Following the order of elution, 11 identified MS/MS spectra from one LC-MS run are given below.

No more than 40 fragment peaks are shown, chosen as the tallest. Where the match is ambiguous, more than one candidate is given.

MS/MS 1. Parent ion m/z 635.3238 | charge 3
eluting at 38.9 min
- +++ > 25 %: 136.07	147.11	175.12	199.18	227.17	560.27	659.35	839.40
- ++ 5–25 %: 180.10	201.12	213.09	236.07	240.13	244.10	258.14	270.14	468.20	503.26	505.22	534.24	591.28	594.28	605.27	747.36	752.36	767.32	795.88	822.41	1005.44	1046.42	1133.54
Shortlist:
#1 IISSIEQKEENKGGEDK: 99%
Modified residues: none
Molecular formula: C79H134N22O32
Protein match: 14-3-3 protein epsilon (Ywhae, P62259)
Species: Mus musculus
Ions assigned: 199.18 (a2+); 839.40 (y15++); 147.11 (y1+); 227.17 (b2+); 505.22 (y5+); 1133.54 (y10+); 1005.44 (y9+); 201.12 (internal-IS); 795.88 (y14++); 752.36 (y13++); 240.13 (internal-KE-H2O); 258.14 (internal-KE); 747.36 (y7+)

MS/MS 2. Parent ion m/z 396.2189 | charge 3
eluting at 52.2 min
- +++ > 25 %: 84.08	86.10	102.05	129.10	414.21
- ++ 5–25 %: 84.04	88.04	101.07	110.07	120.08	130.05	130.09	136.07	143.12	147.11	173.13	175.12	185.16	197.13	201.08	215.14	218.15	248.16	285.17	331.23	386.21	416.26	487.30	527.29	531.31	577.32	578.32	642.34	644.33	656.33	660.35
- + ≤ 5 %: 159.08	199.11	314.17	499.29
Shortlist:
#1 RQELEAELAK: 99%
Modified residues: none
Molecular formula: C50H87N15O18
Protein match: Plectin (Plec, Q9QXS1)
Species: Mus musculus
Ions assigned: 86.10 (L/I immonium); 414.21 (b3+); 84.08 (K-NH3 immonium); 129.10 (y1-H2O+); 102.05 (E immonium); 147.11 (y1+); 84.04 (E-H2O immonium); 531.31 (y5+); 218.15 (y2+); 285.17 (b2+); 130.09 (y1-NH3+); 527.29 (b4+); 386.21 (a3+); 660.35 (y6+); 331.23 (y3+); 656.33 (b5+); 201.08 (internal-EA); 642.34 (y6-H2O+); 101.07 (Q immonium); 499.29 (a4+); 314.17 (internal-LEA)

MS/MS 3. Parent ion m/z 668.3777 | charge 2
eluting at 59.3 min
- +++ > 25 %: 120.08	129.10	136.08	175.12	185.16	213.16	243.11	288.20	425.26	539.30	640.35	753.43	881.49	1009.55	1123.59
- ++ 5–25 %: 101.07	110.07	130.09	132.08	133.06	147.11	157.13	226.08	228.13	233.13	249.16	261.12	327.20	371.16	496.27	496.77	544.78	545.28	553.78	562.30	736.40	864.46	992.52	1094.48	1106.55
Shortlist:
#1 VLNQQLTNHIR: 99%
Modified residues: none
Molecular formula: C57H98N20O17
Ions assigned: 753.43 (y6+); 185.16 (a2+); 640.35 (y5+); 881.49 (y7+); 1123.59 (y9+); 175.12 (y1+); 1009.55 (y8+); 243.11 (internal-NQ); 213.16 (b2+); 539.30 (y4+); 425.26 (y3+); 288.20 (y2+); 562.30 (y9++); 101.07 (Q immonium); 496.77 (y8-NH3++); 992.52 (y8-NH3+); 371.16 (internal-NQQ); 228.13 (internal-LN); 553.78 (y9-NH3++); 110.07 (H immonium); 864.46 (y7-NH3+); 327.20 (b3+); 496.27 (y8-H2O++); 736.40 (y6-NH3+)

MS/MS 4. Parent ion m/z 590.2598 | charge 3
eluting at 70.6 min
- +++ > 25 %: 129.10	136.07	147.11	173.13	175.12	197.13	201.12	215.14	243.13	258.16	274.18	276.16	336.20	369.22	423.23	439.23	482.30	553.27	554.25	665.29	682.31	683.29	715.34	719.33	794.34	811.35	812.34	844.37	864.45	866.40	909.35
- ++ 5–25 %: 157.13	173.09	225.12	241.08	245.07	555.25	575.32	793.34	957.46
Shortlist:
#1 ELSDQAGSDFENSDVR: 90%
Modified residues: none
Molecular formula: C71H109N21O32
Protein match: Heat shock 70 kDa protein 12A (Hspa12a, Q8K0U4)
Species: Mus musculus
Ions assigned: 175.12 (y1+); 274.18 (y2+); 683.29 (b7-H2O+); 811.35 (y15-H2O++); 215.14 (a2+); 243.13 (b2+); 719.33 (y6+); 866.40 (y7+); 225.12 (b2-H2O+)
Likely also present: VVHSYEELEENYTR (3+), giving 276.16 (y2+); 336.20 (b3+); 423.23 (b4+); 439.23 (y3+); 553.27 (y4+); 682.31 (y5+); 715.34 (b6+); 844.37 (b7+); 957.46 (b8+)

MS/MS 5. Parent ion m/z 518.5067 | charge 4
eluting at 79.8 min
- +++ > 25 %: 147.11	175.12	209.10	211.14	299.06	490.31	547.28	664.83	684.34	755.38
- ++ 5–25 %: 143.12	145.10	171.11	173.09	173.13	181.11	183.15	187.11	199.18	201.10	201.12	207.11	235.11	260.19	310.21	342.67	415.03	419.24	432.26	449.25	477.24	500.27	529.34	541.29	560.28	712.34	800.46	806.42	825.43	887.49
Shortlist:
#1 ATDVM(ox)AHVAGFTVAHDVSAR: 90%
Modified residues: oxidation on M5
Molecular formula: C88H139N27O29S
Protein match: Oxaloacetate tautomerase Fahd2a, mitochondrial (Fahd2a, Q3TC72)
Species: Mus musculus
Ions assigned: 175.12 (y1+); 755.38 (y7+); 684.34 (y6+); 547.28 (y5+); 145.10 (a2+); 342.67 (y6++); 173.09 (b2+); 432.26 (y4+)

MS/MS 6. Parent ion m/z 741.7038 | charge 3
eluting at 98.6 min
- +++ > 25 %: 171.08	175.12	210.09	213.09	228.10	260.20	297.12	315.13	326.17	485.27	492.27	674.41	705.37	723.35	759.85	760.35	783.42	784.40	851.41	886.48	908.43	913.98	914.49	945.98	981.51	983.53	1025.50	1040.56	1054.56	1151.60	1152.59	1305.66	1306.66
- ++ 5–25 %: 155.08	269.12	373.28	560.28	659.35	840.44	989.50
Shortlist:
#1 GSTSPDLLM(ox)HQGPPDTAEIIK: 90%
Modified residues: oxidation on M9
Molecular formula: C95H155N25O34S
Ions assigned: 1040.56 (y10+); 228.10 (b3-H2O+); 315.13 (b4-H2O+); 983.53 (y9+); 945.98 (y17++); 886.48 (y8+); 260.20 (y2+); 914.49 (y17-CH4SO++ 13C); 213.09 (internal-PD); 492.27 (y9++); 913.98 (y17-CH4SO++); 723.35 (internal-PDLLM(ox)H); 674.41 (y6+); 326.17 (internal-PDL); 373.28 (y3+); 989.50 (y18++); 155.08 (internal-GP)

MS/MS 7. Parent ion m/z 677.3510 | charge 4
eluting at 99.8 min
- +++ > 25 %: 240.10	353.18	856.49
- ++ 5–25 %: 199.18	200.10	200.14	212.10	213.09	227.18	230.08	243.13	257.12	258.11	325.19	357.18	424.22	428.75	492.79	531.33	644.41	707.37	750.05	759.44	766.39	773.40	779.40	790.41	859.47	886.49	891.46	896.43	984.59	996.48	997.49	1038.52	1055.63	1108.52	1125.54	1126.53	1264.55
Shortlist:
#1 EQLAQQQVHVEM(ox)DVAKPDLTAALR: 90%
Modified residues: oxidation on M12
Molecular formula: C115H192N34O39S
Protein match: Glial fibrillary acidic protein (Gfap, P03995)
Species: Mus musculus
Ions assigned: 856.49 (y8+); 240.10 (b2-H2O+); 353.18 (b3-H2O+); 891.46 (y16++); 258.11 (b2+); 644.41 (y6+); 200.14 (internal-AK); 779.40 (y21+++); 1055.63 (y10+); 773.40 (y14++); 428.75 (y8++); 984.59 (y9+); 424.22 (b4-H2O+); 492.79 (y9++); 859.47 (y16-CH4SO++); 759.44 (y7+); 531.33 (y5+); 200.10 (internal-AQ); 213.09 (internal-PD); 257.12 (internal-QQ)

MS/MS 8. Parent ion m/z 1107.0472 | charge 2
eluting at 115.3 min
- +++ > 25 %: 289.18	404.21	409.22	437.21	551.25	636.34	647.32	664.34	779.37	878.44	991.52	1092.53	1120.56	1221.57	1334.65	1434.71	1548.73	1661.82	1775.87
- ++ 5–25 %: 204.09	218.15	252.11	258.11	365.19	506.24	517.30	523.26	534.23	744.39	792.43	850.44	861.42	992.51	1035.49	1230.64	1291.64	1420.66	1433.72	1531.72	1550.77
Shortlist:
#1 LGEHNIDVLEGGEQFIDAEK: 90%
Modified residues: none
Molecular formula: C96H149N25O35
Ions assigned: 551.25 (b5+); 664.34 (b6+); 779.37 (b7+); 878.44 (b8+); 437.21 (b4+); 991.52 (b9+); 1120.56 (b10+); 1434.71 (y13+); 636.34 (a6+); 409.22 (a4+); 647.32 (b6-NH3+); 534.23 (b5-NH3+); 523.26 (a5+); 1531.72 (y14-H2O+); 861.42 (b8-NH3+); 258.11 (internal-EQ); 252.11 (internal-HN); 850.44 (y7+); 365.19 (internal-HNI)

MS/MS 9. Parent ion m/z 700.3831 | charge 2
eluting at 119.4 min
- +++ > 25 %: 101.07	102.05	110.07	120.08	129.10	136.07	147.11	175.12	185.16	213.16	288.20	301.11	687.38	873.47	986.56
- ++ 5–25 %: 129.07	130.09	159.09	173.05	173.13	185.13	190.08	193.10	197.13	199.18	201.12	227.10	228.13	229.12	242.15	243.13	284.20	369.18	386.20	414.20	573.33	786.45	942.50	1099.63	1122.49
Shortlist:
#1 GDQILSVNGIDLR: 99%
Modified residues: none
Molecular formula: C59H102N18O21
Protein match: Disks large homolog 2 (Dlg2, Q91XM9)
Species: Mus musculus
Ions assigned: 873.47 (y8+); 986.56 (y9+); 301.11 (b3+); 288.20 (y2+); 101.07 (Q immonium); 175.12 (y1+); 687.38 (y6+); 1099.63 (y10+); 201.12 (internal-LS); 173.05 (b2+); 386.20 (y3-NH3+); 414.20 (b4+); 173.13 (internal-LS-CO); 242.15 (internal-QI); 229.12 (internal-ID); 573.33 (y5+)

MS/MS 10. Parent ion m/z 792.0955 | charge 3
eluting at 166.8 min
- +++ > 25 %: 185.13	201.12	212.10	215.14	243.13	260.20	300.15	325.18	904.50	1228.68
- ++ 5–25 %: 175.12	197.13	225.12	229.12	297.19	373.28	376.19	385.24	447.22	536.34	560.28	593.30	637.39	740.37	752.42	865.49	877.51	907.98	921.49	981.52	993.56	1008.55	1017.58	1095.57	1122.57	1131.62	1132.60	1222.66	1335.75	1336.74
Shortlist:
#1 LADLFDLNHLTQQLDTYILK: 99%
Modified residues: none
Molecular formula: C109H172N26O33
Protein match: Kelch-like protein 22 (Klhl22, Q99JN2)
Species: Mus musculus
Ions assigned: 300.15 (b3+); 185.13 (b2+); 260.20 (y2+); 1222.66 (y10+); 637.39 (y5+); 1095.57 (y18++); 752.42 (y6+); 373.28 (y3+); 993.56 (y8+); 981.52 (y16++); 865.49 (y7+); 1335.75 (y11+); 536.34 (y4+); 907.98 (y15++); 376.19 (internal-DLF); 447.22 (internal-ADLF); 1122.57 (y19-NH3++)

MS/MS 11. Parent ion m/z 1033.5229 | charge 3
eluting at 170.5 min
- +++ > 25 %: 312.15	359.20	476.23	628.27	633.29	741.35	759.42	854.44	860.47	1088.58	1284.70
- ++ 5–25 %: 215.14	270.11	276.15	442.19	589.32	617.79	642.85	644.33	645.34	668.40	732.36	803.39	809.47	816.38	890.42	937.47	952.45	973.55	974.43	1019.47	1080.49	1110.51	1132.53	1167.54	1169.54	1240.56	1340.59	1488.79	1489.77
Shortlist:
#1 TIPGDTAWLLYDTYGFPVDLTGLIAEEK: 90%
Modified residues: none
Molecular formula: C145H216N30O45
Protein match: Alanine--tRNA ligase, cytoplasmic (Aars1, Q8BGQ7)
Species: Mus musculus
Ions assigned: 1284.70 (y12+); 1088.58 (y10+); 860.47 (y8+); 312.15 (internal-PVD); 476.23 (y4+); 759.42 (y7+); 628.27 (internal-PGDTAW); 1488.79 (y14+); 642.85 (y12++); 589.32 (y5+); 442.19 (internal-PGDTA); 215.14 (b2+); 937.47 (b9-H2O+); 276.15 (y2+); 973.55 (y9+); 270.11 (internal-PGD)

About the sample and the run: The biological source of the sample is Mus musculus. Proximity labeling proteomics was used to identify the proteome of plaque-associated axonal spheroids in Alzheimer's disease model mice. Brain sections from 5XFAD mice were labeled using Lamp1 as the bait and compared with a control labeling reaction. The sample was digested using trypsin. The fragmentation method was HCD, and the measurements were made on Q Exactive.